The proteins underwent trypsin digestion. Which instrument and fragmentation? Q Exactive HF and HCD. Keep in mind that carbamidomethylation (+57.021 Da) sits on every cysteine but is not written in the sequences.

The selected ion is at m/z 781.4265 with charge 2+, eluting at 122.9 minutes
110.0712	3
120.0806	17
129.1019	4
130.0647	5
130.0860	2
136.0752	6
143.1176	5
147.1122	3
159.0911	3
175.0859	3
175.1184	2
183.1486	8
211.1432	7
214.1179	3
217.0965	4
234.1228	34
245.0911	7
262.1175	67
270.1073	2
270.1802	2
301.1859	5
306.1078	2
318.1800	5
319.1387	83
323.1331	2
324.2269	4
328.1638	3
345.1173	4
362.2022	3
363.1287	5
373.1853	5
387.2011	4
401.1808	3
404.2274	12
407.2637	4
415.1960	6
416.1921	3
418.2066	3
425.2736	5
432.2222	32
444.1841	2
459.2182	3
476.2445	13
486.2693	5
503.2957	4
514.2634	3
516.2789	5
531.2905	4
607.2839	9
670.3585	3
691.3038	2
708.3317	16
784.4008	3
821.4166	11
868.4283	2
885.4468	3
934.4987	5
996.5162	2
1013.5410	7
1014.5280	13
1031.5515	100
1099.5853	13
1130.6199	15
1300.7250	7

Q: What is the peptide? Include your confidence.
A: NFGLVPLLTMNNTK (prob. 0.99)

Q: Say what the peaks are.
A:
y9: 1031.5515
b3: 319.1387
b2: 262.1175
a2: 234.1228
b4: 432.2222
imm(F): 120.0806
y6: 708.3317
y10: 1130.6199
y9-NH3: 1014.5280
y4: 476.2445
a4: 404.2274
y7: 821.4166
y5: 607.2839
int(PL-CO): 183.1486
int(PL): 211.1432
y9-H2O: 1013.5410
b2-NH3: 245.0911
y12: 1300.7250
b4-NH3: 415.1960
int(FGL): 318.1800
y9++: 516.2789
int(PLLT): 425.2736
y8: 934.4987
int(PLL): 324.2269
y1-H2O: 129.1019
b5: 531.2905
a5: 503.2957
y4-NH3: 459.2182
y1: 147.1122
b5-NH3: 514.2634
y3: 362.2022
int(PLLTMN): 670.3585
y6-NH3: 691.3038
int(GLV): 270.1802
y1-NH3: 130.0860

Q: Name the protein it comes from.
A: NAD(P)H-quinone oxidoreductase subunit 5, chloroplastic (ndhF, P56752, Arabidopsis thaliana), residues 490 to 503.

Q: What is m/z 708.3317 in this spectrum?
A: m/z 708.3317 = y6; the last 6 residues (TMNNTK), charge 1+.